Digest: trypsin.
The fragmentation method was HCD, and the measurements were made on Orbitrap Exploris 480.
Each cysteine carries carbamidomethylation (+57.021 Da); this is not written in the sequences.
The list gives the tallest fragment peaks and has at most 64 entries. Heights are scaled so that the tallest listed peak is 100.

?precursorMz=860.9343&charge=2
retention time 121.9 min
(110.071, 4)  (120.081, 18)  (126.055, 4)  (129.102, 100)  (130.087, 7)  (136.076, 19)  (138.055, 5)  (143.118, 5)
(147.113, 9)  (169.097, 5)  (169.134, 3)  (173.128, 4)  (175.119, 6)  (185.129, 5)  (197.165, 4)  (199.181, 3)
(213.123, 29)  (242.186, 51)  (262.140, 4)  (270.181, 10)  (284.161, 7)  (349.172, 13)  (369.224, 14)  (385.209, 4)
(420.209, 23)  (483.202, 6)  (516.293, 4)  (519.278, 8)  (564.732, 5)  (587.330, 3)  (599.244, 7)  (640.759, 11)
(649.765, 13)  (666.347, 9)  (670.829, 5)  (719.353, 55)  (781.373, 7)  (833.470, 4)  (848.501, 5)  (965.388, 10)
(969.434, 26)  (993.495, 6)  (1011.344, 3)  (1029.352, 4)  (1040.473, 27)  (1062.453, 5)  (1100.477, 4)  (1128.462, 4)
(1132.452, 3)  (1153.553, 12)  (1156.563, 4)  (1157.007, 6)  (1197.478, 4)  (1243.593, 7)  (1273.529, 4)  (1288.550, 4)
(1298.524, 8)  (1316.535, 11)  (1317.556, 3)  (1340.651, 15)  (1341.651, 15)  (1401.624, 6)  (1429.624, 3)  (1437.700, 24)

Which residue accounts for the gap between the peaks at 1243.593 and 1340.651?
A difference of 97.058 is observed; it matches proline (P), residue mass 97.053.

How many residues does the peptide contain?
15 residues long.

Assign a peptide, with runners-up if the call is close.
* (+42.01)-AVAPPSYCFVAFPPR (90%)

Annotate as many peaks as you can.
* 120.081 = immonium F
* 136.076 = immonium Y
* 175.119 = y1
* 185.129 = a2
* 213.123 = b2
* 284.161 = b3
* 369.224 = y3
* 516.293 = y4
* 587.330 = y5
* 670.829 = y11 2+
* 719.353 = y12 2+
* 833.470 = y7
* 993.495 = y8
* 1156.563 = y9
* 1243.593 = y10
* 1340.651 = y11
* 1341.651 = y11 isotope
* 1437.700 = y12

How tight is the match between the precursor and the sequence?
m/z calculated: 860.9294. Resulting error: +5.7 ppm.

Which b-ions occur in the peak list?
b2 and b3.